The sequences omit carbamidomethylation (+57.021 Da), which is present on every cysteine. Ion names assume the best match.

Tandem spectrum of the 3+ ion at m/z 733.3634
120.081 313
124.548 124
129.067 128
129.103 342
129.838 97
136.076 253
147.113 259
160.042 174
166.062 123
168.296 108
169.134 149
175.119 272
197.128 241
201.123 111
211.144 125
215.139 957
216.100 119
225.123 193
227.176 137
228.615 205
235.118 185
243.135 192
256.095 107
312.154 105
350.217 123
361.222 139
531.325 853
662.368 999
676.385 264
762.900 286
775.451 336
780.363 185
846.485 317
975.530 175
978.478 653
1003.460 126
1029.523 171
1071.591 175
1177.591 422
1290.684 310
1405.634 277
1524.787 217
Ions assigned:
  175.12 y1
  201.12 int(LS)
  215.14 a2
  216.10 int(NT)
  225.12 b2-H2O
  235.12 int(PH)
  243.14 b2
  312.15 b3-H2O
  361.22 y3
  531.33 y5
  662.37 y6
  762.90 y14^2
  775.45 y7
  846.49 y8
  975.53 y9
  978.48 y18^2
  1177.59 y11
  1290.68 y12
  1405.63 b13-H2O
  1524.79 y14
Peptide call: ELSENTPHLSDEALMGLSVR, very high, 99%
Modified residues: none | Molecular formula: C92H152N26O34S | Monoisotopic mass: 2197.0685 Da | Cleavages seen: 11 of 19 | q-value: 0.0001 | From protein: Transcription factor MafF (MAFF, Q9ULX9) | Residues: 16-35

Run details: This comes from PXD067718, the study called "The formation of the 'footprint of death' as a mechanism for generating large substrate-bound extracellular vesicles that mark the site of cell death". The sample material stems from Homo sapiens. Conditions of this sample: strain: A431; treatment: BH3-mimetic cocktail (ABT-737 plus S63845); dose: 2.5 µM ABT-737, 0.5 µM S63845. Proteolytic enzyme: trypsin. Which instrument and fragmentation? Orbitrap Eclipse and HCD.